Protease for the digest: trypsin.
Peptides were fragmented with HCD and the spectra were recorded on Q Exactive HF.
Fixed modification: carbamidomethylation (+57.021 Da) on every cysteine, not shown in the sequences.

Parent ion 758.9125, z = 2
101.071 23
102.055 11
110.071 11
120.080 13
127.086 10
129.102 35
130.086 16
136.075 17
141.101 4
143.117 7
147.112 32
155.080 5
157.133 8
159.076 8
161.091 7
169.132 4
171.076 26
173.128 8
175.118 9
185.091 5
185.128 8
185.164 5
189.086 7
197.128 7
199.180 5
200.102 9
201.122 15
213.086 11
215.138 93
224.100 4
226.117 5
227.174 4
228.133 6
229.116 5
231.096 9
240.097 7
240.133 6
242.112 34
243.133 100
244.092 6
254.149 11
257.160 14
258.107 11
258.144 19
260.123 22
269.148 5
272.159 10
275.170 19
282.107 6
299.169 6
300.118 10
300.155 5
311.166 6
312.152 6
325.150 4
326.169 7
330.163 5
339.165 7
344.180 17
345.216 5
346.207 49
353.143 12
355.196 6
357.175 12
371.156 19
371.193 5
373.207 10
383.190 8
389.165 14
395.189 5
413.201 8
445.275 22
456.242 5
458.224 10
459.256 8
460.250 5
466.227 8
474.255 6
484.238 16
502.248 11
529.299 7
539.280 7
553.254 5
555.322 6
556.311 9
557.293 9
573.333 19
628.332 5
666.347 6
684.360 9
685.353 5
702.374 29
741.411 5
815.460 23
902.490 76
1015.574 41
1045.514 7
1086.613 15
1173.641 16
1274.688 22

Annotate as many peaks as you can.
101.07 [immonium Q]; 102.06 [immonium E]; 129.10 [y1-H2O]; 130.09 [y1-NH3]; 147.11 [y1]; 157.13 [int AL-CO]; 159.08 [int SA]; 161.09 [int TS-CO]; 171.08 [int TS-H2O]; 173.13 [int LS-CO]; 185.13 [int AL]; 189.09 [int TS]; 200.10 [int AQ]; 201.12 [int LS]; 213.09 [int ET-H2O]; 215.14 [a2]; 228.13 [int QV]; 231.10 [int ET]; 240.10 [int EQ-H2O]; 242.11 [int TSA-H2O]; 243.13 [b2]; 254.15 [int SAL-H2O]; 257.16 [y2-H2O]; 258.11 [int EQ]; 258.14 [y2-NH3]; 260.12 [int TSA]; 272.16 [int SAL]; 275.17 [y2]; 299.17 [int QVA]; 312.15 [int SLE-H2O]; 326.17 [b3-H2O]; 330.16 [int SLE]; 339.17 [int EQV-H2O]; 344.18 [b3]; 346.21 [y3]; 357.18 [int EQV]; 371.19 [int LEQ]; 373.21 [int TSAL]; 389.17 [int ETSA]; 413.20 [b4-H2O]; 445.28 [y4]; 458.22 [int SLEQ]; 474.26 [a5]; 484.24 [b5-H2O]; 502.25 [b5]; 556.31 [y5-NH3]; 573.33 [y5]; 684.36 [b7-H2O]; 685.35 [y6-NH3]; 902.49 [y8]; 1015.57 [y9]; 1086.61 [y10]; 1173.64 [y11]; 1274.69 [y12]

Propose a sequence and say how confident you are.
IETSALSLEQVAQK [firm, 99%]

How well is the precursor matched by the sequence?
Since the calculated m/z is 758.9145, the error works out to -2.6 ppm.

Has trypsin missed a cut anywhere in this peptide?
No missed cleavages.